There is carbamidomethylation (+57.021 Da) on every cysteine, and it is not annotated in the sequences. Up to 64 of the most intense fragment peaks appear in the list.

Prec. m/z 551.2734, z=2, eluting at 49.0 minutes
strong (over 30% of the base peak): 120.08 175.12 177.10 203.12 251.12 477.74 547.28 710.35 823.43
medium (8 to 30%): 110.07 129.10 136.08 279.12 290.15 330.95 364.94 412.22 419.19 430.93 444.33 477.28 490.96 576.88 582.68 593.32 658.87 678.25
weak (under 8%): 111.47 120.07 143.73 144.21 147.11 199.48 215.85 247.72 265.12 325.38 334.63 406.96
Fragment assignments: 120.08 = imm. F, 823.43 = y6, 710.35 = y5, 251.12 = a2, 175.12 = y1, 547.28 = y4, 477.74 = y7(2+), 279.12 = b2, 136.08 = imm. Y, 412.22 = y6(2+), 290.15 = y2, 419.19 = y3
ID: FMLYKEDR (0.99)
Chemical formula: C50H76N12O14S; Explained intensity: 62%; Precursor neutral mass: 1100.532 Da

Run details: Sample from Homo sapiens. Precursors were fragmented using HCD.